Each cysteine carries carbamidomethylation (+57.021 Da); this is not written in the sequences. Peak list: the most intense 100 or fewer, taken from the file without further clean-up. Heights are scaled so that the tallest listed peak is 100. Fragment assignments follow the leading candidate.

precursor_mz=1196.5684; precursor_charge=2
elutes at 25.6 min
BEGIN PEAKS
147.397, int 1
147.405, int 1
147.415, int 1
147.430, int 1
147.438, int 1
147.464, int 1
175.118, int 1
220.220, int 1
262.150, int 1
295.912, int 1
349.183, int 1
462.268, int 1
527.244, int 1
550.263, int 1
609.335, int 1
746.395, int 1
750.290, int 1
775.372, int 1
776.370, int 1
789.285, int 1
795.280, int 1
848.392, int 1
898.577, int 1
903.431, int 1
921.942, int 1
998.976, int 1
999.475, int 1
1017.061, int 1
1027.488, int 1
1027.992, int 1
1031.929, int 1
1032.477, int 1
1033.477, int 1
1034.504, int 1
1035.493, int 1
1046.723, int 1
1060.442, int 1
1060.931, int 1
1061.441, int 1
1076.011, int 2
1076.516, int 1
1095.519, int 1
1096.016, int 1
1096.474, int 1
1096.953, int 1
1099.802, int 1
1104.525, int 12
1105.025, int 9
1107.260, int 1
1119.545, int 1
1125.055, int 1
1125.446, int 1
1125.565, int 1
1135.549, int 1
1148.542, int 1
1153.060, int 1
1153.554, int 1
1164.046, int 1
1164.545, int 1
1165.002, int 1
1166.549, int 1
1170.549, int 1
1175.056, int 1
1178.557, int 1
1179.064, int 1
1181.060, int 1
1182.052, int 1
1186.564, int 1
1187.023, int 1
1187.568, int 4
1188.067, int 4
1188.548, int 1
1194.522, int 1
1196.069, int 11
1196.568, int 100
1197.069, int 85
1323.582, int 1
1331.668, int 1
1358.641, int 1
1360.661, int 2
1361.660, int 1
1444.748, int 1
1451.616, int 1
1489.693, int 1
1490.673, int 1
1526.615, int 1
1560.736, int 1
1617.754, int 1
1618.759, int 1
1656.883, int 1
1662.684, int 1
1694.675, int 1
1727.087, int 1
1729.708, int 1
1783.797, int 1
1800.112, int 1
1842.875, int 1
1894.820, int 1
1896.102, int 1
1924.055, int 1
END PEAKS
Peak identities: 175.118 y(1) | 262.150 y(2) | 349.183 y(3) | 462.268 y(4) | 609.335 y(5) | 746.395 y(6) | 1034.504 y(10) | 1135.549 y(11) | 1360.661 y(14) | 1489.693 y(15) | 1560.736 y(16) | 1617.754 y(17) | 1842.875 y(20) | 921.942 y(20)++ | 998.976 y(22)++ | 1027.488 y(23)++ | 1076.011 y(24)++ | 1104.525 y(25)++ | 1153.060 y(26)++ | 550.263 b(7) | 775.372 b(10) | 903.431 b(12) | 1032.477 b(13) | 1358.641 b(17) | 1783.797 b(22) | 1095.519 y(25)-H2O++ | 1187.568 prec-H2O++ | 1196.568 prec++ | 776.370 b(10) M+1 | 999.475 y(22)++ M+1 | 1027.992 y(23)++ M+1 | 1033.477 b(13) M+1 | 1076.516 y(24)++ M+1 | 1096.016 y(25)-H2O++ M+1 | 1105.025 y(25)++ M+1 | 1153.554 y(26)++ M+1 | 1188.067 prec-H2O++ M+1 | 1197.069 prec++ M+1 | 1361.660 y(14) M+1 | 1618.759 y(17) M+1
Suggested sequence: SPGPGPGPGAGAEPGATGGSSHFISSR
Assignment confidence: 0.99
Next best: nothing close
Chemical formula: C101H154N32O36; Mass error: +0.8 ppm; Cleavages seen: 18 of 26; Observed mass: 2391.122 Da; Residues the ladder does not order: P6-G7, P8-A10, P14-A16, G18-S21

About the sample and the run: Sample conditions: run type: standard. Dissociation method: HCD. The sample consists of synthetic peptides.